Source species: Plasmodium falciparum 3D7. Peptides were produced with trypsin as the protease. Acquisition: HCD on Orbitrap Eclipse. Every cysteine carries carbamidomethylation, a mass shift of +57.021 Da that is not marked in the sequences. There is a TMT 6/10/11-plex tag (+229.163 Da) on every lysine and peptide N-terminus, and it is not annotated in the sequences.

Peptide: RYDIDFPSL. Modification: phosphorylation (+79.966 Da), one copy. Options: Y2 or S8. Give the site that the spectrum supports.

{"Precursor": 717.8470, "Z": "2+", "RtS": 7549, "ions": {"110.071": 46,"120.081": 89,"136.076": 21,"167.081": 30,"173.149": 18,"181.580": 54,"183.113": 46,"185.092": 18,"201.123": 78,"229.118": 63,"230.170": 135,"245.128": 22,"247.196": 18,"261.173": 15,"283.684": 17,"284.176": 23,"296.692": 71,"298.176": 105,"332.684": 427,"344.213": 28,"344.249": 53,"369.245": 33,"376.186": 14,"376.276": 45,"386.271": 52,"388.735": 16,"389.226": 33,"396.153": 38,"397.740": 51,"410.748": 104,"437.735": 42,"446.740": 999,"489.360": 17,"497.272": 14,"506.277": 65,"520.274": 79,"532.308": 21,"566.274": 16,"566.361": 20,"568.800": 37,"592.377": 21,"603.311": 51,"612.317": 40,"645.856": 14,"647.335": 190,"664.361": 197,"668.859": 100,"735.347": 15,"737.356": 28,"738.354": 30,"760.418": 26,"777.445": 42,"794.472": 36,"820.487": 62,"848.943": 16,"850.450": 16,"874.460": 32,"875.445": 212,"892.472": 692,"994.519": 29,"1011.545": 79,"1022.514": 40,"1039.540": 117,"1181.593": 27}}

The evidence from b5^2 at 446.740, b3 at 664.361 and b5 at 892.472 fits S8 and not Y2. The answer is S8, corresponding to RYDIDFPS(+79.97)L.

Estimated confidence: very high
Ions assigned:
396.153 y3
386.271 b1
664.361 b3
777.445 b4
389.226 b4^2
892.472 b5
446.740 b5^2
1039.540 b6
520.274 b6^2
568.800 b7^2
201.123 y2-H3PO4
298.176 y3-H3PO4
532.308 b2-NH3
647.335 b3-NH3
760.418 b4-NH3
874.460 b5-H2O
875.445 b5-NH3
437.735 b5-H2O^2
1022.514 b6-NH3
603.311 b8-H3PO4^2
1011.545 a6
668.859 parent-H3PO4^2
229.118 int(DI)
245.128 int(FP)
376.186 int(IDF)
120.081 imm. F
136.076 imm. Y
230.170 tag ion